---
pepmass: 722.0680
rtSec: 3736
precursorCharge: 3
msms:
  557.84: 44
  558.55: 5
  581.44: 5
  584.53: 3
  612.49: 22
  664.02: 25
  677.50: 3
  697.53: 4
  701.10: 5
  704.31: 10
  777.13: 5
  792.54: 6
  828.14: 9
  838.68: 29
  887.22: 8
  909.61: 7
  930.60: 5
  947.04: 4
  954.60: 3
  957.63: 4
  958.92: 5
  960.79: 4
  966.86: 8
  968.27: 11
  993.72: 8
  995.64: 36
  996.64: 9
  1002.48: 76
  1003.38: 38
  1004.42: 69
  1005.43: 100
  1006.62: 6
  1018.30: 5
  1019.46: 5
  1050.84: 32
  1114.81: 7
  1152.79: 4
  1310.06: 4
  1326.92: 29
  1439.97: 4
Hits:
* [TMTpro]-SGYLLPDTK[TMTpro]AYGDR | very high
Precursor error: +0.0 ppm
Explained intensity: 41%
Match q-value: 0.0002
Neutral mass: 2163.182 Da
Order not shown by the fragments: G2-Y3, P6-D7, T8-K9, G12-D13
Fragment annotation: 557.84: y_7++, 581.44: y_5, 584.53: a_3, 612.49: b_3, 664.02: y_9++, 697.53: a_4, 777.13: y_11++, 792.54: b_9++, 828.14: b_10++, 838.68: b_5, 887.22: y_13++, 909.61: b_11++, 995.64: b_13++, 1050.84: b_7, 1114.81: y_7, 1326.92: y_9, 1439.97: y_10

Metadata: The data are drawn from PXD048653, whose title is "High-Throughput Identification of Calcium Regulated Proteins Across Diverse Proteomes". The sample originates from Homo sapiens. Recorded for this sample: strain: HEK293T; material: cell lysate, soluble fraction after heating; treatment: thermal gradient 42-62 °C (PISA). For digestion, trypsin was used. The instrument was Orbitrap Eclipse, and the fragmentation method was CID. The fragment scans are low resolution (about ±0.5 m/z).